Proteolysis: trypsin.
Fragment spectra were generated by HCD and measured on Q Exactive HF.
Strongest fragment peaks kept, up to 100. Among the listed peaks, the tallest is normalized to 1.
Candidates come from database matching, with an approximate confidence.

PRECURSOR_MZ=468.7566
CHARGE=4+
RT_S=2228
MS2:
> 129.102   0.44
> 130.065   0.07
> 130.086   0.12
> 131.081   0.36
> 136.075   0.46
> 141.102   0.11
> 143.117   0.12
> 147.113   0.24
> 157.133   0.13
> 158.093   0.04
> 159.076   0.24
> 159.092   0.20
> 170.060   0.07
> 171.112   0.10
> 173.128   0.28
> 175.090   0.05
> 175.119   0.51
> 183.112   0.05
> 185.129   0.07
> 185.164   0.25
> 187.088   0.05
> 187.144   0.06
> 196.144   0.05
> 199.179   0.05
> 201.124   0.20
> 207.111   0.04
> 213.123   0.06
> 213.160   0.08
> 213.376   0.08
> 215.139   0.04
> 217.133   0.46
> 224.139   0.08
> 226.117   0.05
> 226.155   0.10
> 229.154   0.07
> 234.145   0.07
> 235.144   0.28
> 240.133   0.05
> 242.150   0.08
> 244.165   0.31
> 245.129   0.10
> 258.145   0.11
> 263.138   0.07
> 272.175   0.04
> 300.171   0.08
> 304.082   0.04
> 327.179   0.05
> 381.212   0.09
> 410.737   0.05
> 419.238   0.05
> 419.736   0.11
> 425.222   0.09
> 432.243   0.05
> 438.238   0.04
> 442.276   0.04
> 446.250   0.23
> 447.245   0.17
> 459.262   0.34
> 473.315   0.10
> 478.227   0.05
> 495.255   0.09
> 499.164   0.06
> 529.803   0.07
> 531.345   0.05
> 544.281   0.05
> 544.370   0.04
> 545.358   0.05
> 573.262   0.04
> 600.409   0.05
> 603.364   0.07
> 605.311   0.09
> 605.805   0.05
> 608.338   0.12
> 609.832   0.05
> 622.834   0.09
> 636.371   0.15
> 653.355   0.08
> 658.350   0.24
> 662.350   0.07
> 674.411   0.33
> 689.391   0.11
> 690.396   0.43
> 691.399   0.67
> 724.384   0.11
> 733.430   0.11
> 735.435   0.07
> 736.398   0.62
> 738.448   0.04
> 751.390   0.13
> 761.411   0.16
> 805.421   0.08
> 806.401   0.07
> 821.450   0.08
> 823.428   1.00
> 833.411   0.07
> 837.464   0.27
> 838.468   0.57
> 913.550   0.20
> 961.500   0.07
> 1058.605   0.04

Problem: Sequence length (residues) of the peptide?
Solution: The peptide has 17 residues.

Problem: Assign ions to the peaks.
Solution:
- 147.113: y1+
- 244.165: y2+
- 473.315: y4+
- 636.371: y5+
- 735.435: y6+
- 1058.605: y9+
- 529.803: y9++
- 622.834: y11++
- 658.350: y12++
- 751.390: y13++
- 159.076: b2+
- 258.145: b3+
- 129.102: y1-H2O+
- 130.086: y1-NH3+
- 226.155: y2-H2O+
- 240.133: b3-H2O+
- 806.401: b15-NH3++
- 131.081: a2+
- 136.075: immonium Y
- 159.092: immonium W

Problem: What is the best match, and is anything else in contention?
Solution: SAVLWAGEHSVVYTKPK (99%)
Likely also present: ISGAINFSK, 2+, precursor 468.76. Ions: b2+ 201.124, y2+ 234.145, y3+ 381.212, y4+ 495.255, y5+ 608.338, y7+ 736.398, y8+ 823.428